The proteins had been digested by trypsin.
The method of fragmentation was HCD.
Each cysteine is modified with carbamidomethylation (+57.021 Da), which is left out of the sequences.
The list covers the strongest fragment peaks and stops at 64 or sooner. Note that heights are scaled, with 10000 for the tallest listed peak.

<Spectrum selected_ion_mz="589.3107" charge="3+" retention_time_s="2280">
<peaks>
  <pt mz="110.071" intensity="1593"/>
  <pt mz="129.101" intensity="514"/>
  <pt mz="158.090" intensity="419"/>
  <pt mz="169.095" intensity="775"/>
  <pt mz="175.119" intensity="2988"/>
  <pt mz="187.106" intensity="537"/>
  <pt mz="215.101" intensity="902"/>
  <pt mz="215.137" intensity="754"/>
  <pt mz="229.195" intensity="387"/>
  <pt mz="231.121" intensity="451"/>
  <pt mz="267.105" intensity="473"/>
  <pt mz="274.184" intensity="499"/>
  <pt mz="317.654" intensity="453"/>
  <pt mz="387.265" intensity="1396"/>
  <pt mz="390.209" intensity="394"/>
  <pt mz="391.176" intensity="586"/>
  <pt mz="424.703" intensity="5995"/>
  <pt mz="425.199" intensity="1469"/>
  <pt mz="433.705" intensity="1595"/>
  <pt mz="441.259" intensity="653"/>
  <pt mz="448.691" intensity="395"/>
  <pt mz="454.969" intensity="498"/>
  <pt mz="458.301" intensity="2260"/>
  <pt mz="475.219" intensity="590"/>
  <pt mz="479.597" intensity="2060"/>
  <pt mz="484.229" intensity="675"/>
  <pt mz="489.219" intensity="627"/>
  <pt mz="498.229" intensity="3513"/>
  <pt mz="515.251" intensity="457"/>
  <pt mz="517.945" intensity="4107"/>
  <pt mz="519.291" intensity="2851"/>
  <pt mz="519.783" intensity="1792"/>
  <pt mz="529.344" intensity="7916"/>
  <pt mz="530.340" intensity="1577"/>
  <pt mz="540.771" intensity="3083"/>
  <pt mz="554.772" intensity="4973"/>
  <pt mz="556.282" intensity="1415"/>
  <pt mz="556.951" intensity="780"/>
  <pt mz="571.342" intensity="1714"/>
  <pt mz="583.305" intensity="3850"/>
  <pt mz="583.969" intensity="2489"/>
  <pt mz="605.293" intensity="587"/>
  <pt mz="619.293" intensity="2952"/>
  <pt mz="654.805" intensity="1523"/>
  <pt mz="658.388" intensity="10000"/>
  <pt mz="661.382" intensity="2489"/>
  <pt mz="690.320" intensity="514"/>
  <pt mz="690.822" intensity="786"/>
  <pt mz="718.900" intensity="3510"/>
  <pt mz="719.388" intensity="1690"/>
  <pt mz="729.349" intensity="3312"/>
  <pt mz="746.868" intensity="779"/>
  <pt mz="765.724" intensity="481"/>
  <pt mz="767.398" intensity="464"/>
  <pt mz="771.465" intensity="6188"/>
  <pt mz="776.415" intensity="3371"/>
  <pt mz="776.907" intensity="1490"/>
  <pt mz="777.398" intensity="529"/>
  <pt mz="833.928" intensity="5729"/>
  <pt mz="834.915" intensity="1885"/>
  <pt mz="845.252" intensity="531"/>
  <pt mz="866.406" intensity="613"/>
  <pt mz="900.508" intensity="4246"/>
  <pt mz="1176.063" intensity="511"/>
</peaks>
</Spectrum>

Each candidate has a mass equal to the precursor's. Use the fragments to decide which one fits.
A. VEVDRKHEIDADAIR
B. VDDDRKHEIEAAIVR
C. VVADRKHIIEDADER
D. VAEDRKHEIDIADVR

Answer B: VDDDRKHEIEAAIVR. Counting the matched b and y ions gives 2 for A, 23 for B, 2 for C and 4 for D.

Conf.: very high
Marked peaks:
  658.388 y6
  529.344 y5
  771.465 y7
  424.703 b7-H2O²⁺
  833.928 y14²⁺
  554.772 b9²⁺
  900.508 y8
  517.945 y13³⁺
  583.305 precursor-H2O³⁺
  498.229 b8²⁺
  718.900 y12²⁺
  776.415 y13²⁺
  729.349 b6
  175.119 y1
  619.293 b10²⁺
  519.291 y9²⁺
  661.382 y11²⁺
  458.301 y4
  433.705 b7²⁺
  110.071 Imm-H
  654.805 b11²⁺
  425.199 b7-NH3²⁺
  556.282 y14³⁺
  387.265 y3
  215.101 b2
  690.822 b12²⁺+i
  746.868 b13²⁺
  489.219 b8-H2O²⁺
  866.406 b7
  187.106 a2
  690.320 b12²⁺
  274.184 y2
  267.105 HE internal
  767.398 y13-H2O²⁺
  515.251 DDRK internal
  158.090 y1-NH3